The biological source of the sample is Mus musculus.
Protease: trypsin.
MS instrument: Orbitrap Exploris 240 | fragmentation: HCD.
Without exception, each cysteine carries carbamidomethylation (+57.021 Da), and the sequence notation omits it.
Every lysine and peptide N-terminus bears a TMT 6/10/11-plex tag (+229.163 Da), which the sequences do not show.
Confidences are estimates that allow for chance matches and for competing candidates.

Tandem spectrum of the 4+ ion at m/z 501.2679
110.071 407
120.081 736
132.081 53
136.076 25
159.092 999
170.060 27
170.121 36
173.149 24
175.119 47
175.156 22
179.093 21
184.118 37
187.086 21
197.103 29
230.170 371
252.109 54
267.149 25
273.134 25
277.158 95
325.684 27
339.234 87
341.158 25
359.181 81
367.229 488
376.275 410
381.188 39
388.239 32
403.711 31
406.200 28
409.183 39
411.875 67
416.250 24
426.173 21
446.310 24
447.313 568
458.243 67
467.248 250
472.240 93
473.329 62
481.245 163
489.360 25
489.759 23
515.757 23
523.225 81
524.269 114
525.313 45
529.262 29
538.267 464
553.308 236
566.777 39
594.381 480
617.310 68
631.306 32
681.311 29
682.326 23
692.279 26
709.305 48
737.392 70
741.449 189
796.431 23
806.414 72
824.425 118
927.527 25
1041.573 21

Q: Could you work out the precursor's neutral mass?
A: From (m/z − 1.00728) × 4 we get 2001.042 Da.

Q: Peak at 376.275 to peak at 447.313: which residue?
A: For a gap of 71.038, the match is alanine (A), with residue mass 71.037.

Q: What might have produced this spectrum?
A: HWPSSHNWFFAK
Probability correct: 99%

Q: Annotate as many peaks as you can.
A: [(110.071, "imm. H"), (120.081, "imm. F"), (159.092, "imm. W"), (184.118, "b1 2+"), (230.170, "intact tag"), (252.109, "internal-HN"), (277.158, "b2 2+"), (325.684, "b3 2+"), (339.234, "a1"), (359.181, "b7 3+"), (367.229, "b1"), (376.275, "y1"), (403.711, "b5-H2O 2+"), (409.183, "internal-PSSH"), (426.173, "internal-SSHN"), (447.313, "y2"), (472.240, "b6-H2O 2+"), (481.245, "b6 2+"), (523.225, "internal-PSSHN"), (525.313, "a2"), (529.262, "b7-H2O 2+"), (538.267, "b7 2+"), (553.308, "b2"), (594.381, "y3"), (631.306, "b8 2+"), (709.305, "internal-PSSHNW"), (737.392, "b4"), (741.449, "y4"), (796.431, "a5"), (806.414, "b5-H2O"), (824.425, "b5"), (927.527, "y5"), (1041.573, "y6")]

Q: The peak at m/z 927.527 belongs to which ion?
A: That's y5 at m/z 927.527, in other words the last 5 residues (WFFAK), charge 1+.

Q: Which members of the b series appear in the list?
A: b1, b2, b3, b4, b5, b6, b7 and b8.

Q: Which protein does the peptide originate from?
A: Protein CREG1 (Creg1, O88668), residues 180 to 191.